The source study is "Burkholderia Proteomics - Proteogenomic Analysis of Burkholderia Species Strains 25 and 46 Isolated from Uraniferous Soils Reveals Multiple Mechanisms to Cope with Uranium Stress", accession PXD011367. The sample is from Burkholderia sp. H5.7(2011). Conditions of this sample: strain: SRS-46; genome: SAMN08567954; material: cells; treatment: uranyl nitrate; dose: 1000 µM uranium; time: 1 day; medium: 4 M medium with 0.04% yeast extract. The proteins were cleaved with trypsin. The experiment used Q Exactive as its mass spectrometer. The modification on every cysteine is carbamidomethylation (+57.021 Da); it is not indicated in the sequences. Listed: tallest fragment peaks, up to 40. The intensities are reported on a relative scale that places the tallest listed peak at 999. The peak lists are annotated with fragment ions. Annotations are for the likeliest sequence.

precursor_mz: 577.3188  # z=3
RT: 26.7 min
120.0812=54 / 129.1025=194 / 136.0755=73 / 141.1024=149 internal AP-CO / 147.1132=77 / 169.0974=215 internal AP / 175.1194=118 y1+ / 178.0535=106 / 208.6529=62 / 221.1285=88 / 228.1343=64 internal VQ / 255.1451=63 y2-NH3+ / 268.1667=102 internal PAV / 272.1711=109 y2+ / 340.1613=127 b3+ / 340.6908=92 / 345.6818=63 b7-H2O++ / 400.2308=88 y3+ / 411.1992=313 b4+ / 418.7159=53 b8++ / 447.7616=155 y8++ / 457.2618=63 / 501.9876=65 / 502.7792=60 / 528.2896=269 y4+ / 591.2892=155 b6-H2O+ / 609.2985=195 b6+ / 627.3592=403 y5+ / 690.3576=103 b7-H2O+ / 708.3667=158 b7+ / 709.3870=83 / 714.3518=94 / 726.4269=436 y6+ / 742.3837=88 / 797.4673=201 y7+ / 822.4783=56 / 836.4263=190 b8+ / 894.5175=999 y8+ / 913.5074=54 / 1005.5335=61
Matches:
  TTHAPTVQPAVVQQPR, 99%
Calculated mass: 1728.9271 Da
Cleavages seen: 12 of 15
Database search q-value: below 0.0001
From protein: RNA polymerase sigma factor RpoD (rpoD, A0AAQ1YY84)
Position in protein: 98-113
Neutral mass: 1728.935 Da
Order taken from the database: T1-H3, P5-T6